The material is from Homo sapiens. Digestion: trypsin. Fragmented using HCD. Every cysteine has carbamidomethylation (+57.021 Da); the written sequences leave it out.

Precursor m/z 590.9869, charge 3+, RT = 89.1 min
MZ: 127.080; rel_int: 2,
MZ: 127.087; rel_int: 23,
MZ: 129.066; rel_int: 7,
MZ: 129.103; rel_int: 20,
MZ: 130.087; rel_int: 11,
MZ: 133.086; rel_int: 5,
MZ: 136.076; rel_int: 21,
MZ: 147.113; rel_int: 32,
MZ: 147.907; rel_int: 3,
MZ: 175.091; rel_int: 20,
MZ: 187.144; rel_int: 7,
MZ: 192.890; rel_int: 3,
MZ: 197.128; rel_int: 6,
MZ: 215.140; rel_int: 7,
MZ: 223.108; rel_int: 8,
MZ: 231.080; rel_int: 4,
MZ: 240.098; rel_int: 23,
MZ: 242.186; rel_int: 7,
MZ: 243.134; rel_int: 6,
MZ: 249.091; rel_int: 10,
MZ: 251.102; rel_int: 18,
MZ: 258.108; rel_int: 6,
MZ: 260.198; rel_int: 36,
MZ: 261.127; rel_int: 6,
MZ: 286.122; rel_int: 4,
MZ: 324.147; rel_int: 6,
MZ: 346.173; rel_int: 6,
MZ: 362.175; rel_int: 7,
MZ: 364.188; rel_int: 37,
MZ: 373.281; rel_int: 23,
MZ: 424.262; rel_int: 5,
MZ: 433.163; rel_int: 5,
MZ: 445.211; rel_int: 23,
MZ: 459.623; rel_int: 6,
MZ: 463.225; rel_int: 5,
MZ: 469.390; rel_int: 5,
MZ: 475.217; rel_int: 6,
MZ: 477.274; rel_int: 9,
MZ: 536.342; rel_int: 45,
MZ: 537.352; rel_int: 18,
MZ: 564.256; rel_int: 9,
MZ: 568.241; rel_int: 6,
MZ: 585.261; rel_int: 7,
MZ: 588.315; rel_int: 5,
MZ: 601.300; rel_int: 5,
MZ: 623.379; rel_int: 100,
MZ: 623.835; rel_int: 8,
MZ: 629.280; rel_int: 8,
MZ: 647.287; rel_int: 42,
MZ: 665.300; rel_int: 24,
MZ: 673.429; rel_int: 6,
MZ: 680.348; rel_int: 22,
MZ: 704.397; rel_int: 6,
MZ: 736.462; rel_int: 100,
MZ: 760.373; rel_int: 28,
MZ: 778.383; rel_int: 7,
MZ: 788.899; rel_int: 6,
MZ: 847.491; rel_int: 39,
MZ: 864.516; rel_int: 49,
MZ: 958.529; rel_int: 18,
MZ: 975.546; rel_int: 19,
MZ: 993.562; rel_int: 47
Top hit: AMTM[+15.9949]LTIEQLSYLLK (0.95)
Elemental formula: C79H135N17O24S2
Theoretical neutral mass: 1769.9307 Da
Backbone bonds with an ion: 10 of 14
Source protein: MYND-type zinc finger-containing chromatin reader ZMYND8 (ZMYND8, Q9ULU4)
Residues: 145-159
Taxon: Homo sapiens
Measured neutral mass: 1769.939 Da
Residues whose order the peaks leave open: A1-L5
Marked peaks: y1-H2O+ = 129.103; y1-NH3+ = 130.087; immonium Y = 136.076; y1+ = 147.113; a2+ = 175.091; y3++ = 187.144; internal LT-H2O = 197.128; internal LT = 215.140; internal SY-CO = 223.108; internal TM[+15.9949]-H2O = 231.080; internal EQ-H2O = 240.098; y2-H2O+ = 242.186; internal IE = 243.134; internal TM[+15.9949] = 249.091; internal SY = 251.102; internal EQ = 258.108; y2+ = 260.198; internal M[+15.9949]L = 261.127; b3-H2O+ = 286.122; internal TM[+15.9949]L = 362.175; internal LSY = 364.188; y3+ = 373.281; b4-H2O+ = 433.163; internal TM[+15.9949]LT = 463.225; internal LSYL = 477.274; y4+ = 536.342; b5+ = 564.256; b6-CH4SO+ = 601.300; y5+ = 623.379; b6-H2O+ = 647.287; b6+ = 665.300; y6+ = 736.462; b7-H2O+ = 760.373; b7+ = 778.383; y7-NH3+ = 847.491; y7+ = 864.516; y8-H2O+ = 975.546; y8+ = 993.562